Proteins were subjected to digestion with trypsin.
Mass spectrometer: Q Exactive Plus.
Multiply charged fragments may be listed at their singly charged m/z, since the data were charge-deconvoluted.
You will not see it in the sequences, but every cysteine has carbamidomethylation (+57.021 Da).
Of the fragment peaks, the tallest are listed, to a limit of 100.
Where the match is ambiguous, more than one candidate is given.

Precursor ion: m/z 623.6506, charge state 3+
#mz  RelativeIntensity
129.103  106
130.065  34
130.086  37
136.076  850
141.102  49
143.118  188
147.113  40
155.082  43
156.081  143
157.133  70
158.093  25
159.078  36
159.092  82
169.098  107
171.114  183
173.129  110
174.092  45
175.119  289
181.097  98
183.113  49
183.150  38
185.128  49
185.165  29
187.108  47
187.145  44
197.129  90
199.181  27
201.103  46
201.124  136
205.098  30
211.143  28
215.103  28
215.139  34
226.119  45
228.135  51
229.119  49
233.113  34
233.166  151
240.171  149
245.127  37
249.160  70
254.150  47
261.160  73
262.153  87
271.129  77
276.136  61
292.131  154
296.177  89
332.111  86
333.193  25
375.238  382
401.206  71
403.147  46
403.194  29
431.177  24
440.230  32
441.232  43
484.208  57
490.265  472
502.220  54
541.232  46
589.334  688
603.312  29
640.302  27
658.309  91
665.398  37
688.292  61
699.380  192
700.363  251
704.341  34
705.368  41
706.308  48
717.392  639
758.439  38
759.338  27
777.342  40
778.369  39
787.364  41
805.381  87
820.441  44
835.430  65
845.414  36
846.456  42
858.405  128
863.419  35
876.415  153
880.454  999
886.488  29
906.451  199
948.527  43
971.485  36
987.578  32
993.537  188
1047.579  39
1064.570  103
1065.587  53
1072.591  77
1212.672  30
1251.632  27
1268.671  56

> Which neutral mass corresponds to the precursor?
M = (m/z − 1.00728) × 3 = 1867.930 Da.

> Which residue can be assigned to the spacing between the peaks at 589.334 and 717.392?
The spacing of 128.058 matches glutamine (Q), whose residue mass is 128.059.

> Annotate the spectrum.
175.119: y1
262.153: y2
375.238: y3
490.265: y4
589.334: y5
717.392: y6
880.454: y7
993.537: y8
1064.570: y9
1268.671: y11
171.114: b2
502.220: b5
658.309: b7
805.381: b8
876.415: b9
158.093: y1-NH3
245.127: y2-NH3
699.380: y6-H2O
700.363: y6-NH3
1251.632: y11-NH3
254.150: b3-H2O
484.208: b5-H2O
640.302: b7-H2O
787.364: b8-H2O
858.405: b9-H2O
971.485: b10-H2O
143.118: a2
157.133: int(AI-CO)
173.129: int(LS-CO)
183.113: int(LS-H2O)
185.128: int(AI)
187.108: int(DV-CO)
201.124: int(LS)
205.098: int(GF)
215.103: int(DV)
228.135: int(QV)
229.119: int(DL)
276.136: int(GFA)
292.131: int(YQ)
332.111: int(TDD)
403.147: int(ATDD)
431.177: int(TDDV)
136.076: Y immonium
1065.587: y9+i

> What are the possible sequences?
VATDDVGFAIYQVDLSR
Match confidence: 0.99

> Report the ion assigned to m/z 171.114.
The m/z 171.114 peak is b2, meaning the first 2 residues (VA), charge 1+.

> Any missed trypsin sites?
No missed sites.

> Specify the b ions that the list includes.
b2, b5, b7, b8 and b9.